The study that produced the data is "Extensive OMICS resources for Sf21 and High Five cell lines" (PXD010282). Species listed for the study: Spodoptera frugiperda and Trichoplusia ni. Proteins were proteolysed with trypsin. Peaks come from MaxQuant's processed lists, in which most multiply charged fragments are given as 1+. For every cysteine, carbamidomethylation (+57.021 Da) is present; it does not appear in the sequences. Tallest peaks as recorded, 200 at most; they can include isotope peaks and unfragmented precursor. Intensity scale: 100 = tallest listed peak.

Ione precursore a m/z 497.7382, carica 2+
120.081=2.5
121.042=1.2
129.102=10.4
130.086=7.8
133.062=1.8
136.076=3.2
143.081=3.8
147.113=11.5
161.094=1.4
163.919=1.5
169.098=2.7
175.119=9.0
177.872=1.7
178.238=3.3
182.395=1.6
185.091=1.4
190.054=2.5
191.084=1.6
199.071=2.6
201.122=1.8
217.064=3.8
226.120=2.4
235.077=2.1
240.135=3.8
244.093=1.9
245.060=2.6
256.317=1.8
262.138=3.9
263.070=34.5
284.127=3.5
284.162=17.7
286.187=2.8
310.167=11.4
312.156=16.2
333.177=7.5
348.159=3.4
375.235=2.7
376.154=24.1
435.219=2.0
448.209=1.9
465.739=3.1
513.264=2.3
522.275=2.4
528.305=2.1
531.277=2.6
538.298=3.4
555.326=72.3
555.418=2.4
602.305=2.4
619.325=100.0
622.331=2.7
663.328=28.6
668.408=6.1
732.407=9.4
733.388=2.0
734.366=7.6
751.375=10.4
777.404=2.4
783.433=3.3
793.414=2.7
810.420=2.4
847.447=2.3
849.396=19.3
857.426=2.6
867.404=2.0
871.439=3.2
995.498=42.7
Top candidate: M(+15.99)DIPM(+15.99)SLR
Match confidence: very strong, 99%
Modifications: oxidation on M1 and oxidation on M5
Mass error: -0.5 ppm
Matched intensity: 54%
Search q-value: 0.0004
Protein match: Uncharacterized protein LOC113500244 (LOC113500244, A0A7E5W8D7)
Residues: 321-328
Residues whose order the peaks leave open: M1-D2, S6-L7
Assignments: y_1 at 175.119, y_3 at 375.235, y_4 at 522.275, y_5 at 619.325, y_5 2+ at 310.167, y_6 at 732.407, b_2 at 263.070, b_3 at 376.154, y_5-CH4SO at 555.326, y_6-CH4SO at 668.408, y_7-CH4SO at 783.433, b_2-CH4SO at 199.071, b_2-H2O at 245.060, b_3-CH4SO at 312.156, a_2 at 235.077, a_3 at 348.159, p-CH4SO 2+ at 465.739